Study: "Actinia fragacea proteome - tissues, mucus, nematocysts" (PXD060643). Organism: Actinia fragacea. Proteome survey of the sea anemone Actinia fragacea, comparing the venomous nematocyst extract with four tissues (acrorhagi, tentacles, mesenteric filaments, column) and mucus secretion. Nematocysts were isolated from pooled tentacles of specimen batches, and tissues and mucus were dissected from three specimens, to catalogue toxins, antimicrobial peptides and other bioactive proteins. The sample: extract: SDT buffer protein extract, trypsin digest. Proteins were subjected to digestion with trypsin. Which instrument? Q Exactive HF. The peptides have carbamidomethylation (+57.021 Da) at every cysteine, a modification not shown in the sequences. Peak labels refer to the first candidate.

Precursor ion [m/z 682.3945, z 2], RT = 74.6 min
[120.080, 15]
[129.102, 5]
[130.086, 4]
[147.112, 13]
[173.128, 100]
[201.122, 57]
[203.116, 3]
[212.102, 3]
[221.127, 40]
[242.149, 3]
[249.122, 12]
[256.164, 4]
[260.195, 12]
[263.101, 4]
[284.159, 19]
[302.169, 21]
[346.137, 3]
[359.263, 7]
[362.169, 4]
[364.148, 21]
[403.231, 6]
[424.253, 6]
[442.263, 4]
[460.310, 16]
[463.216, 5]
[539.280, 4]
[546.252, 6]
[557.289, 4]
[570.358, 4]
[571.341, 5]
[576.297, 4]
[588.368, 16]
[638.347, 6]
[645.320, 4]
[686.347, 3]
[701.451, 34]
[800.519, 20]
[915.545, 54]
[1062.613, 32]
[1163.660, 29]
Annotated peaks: 147.11 (y1 +K), 260.20 (y2 +L), 359.26 (y3 +V), 460.31 (y4 +T), 588.37 (y5 +Q), 701.45 (y6 +L), 800.52 (y7 +V), 915.55 (y8 +D), 1062.61 (y9 +F), 1163.66 (y10 +T), 201.12 (b2 +SL), 302.17 (b3 +T), 129.10 (y1-H2O), 130.09 (y1-NH3), 570.36 (y5-H2O), 571.34 (y5-NH3), 284.16 (b3-H2O), 546.25 (b5-H2O), 645.32 (b6-H2O), 173.13 (a2), 221.13 (TF-CO internal), 242.15 (LQ internal), 249.12 (TF internal), 263.10 (FD internal), 346.14 (TFD-H2O internal), 362.17 (FDV internal), 364.15 (TFD internal), 442.26 (VLQT internal), 463.22 (TFDV internal), 120.08 (immonium F)
Proposed peptide: SLTFDVLQTVLK (prob. 99%)
Modifications: none
Molecular formula: C63H106N14O19
Precursor mass error: -1.0 ppm
Matched intensity: 93%
Cleavages seen: 10 of 11
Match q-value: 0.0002
Source protein: DELTA-actitoxin-Afr1c (A0A515MEN7)
Residues: 13-24
Order not fixed by the main ion series: S1-L2